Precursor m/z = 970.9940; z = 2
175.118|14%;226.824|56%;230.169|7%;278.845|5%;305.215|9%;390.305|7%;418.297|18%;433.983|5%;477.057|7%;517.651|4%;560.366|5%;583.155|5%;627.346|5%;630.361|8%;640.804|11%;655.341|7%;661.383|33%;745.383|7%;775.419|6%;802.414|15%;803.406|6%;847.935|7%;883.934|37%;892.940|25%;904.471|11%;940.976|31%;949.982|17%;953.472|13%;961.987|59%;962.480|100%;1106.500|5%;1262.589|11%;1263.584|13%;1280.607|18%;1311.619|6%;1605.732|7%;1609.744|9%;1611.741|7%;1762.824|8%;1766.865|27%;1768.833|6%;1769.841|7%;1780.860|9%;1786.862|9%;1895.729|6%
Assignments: y1 at 175.118, cleaved tag at 305.215, a1 at 390.305, b1 at 418.297, y5 at 630.361, y10^2 at 640.804, b3 at 661.383, b4 at 775.419, b12^2 at 883.934, b5 at 904.471, p-18^2 at 961.987, p-17^2 at 962.480, y10-18 at 1262.589, y10-17 at 1263.584, y10 at 1280.607, b8 at 1311.619, b12 at 1766.865
Sequence: (tmtpro)-LQDNEFMEALRDR
Match probability: 99%
Modifications: a TMTpro tag on the N-terminus; Molecular formula: C76[13C]7H134N22[15N]2O27S; Explained intensity: 57%; Bonds covered: 6 of 12; Measured neutral mass: 1939.973 Da

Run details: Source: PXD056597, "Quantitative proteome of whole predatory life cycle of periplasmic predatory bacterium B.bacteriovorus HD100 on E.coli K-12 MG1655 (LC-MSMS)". The sample derives from Bdellovibrio bacteriovorus HD100. Recorded for this sample: strain: HD100 and K-12 MG1655; material: cell pellet; genotype: wild type; medium: Ca/HEPES buffer. Enzymatic digestion was performed using trypsin. Instrument used: Orbitrap Fusion Lumos.